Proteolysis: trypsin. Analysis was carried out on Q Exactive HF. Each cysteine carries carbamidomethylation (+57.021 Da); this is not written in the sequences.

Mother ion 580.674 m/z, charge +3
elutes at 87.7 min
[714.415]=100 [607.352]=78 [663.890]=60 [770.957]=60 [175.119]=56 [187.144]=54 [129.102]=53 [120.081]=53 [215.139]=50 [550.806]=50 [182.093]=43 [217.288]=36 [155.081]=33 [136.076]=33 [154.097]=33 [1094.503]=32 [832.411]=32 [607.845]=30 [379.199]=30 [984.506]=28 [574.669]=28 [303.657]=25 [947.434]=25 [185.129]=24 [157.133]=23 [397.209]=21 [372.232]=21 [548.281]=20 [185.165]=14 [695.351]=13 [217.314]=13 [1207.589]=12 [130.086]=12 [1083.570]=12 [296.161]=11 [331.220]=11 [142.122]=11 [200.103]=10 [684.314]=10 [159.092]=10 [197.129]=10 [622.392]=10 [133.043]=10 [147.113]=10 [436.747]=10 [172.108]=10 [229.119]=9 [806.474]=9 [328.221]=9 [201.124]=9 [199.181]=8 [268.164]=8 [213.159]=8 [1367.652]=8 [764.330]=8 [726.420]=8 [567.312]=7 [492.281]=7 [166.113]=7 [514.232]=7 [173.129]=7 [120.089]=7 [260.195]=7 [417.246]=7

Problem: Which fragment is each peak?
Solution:
175.119  y(1)
331.220  y(2)
166.113  y(2)++
372.232  y(6)++
436.747  y(7)++
550.806  y(9)++
607.352  y(10)++
663.890  y(11)++
714.415  y(12)++
770.957  y(13)++
806.474  y(14)++
200.103  b(2)
726.420  y(6)-NH3
984.506  y(8)-NH3
1083.570  y(9)-NH3
182.093  b(2)-H2O
296.161  b(3)-NH3
397.209  b(4)-NH3
622.392  b(6)-H2O
172.108  a(2)
574.669  precursor-H2O+++
157.133  int. AI-CO
185.129  int. AI
185.165  int. LV-CO
201.124  int. VE-CO
213.159  int. LV
229.119  int. VE
328.221  int. ITL

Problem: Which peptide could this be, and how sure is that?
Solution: QAITLLVEEGILERR (99%)
Probable second peptide in the scan: LTCCLFDHFMLER [z=3] - b(2) 215.139, y(3) 417.246, y(5) 695.351, y(6) 832.411, y(7) 947.434, y(8) 1094.503, y(9) 1207.589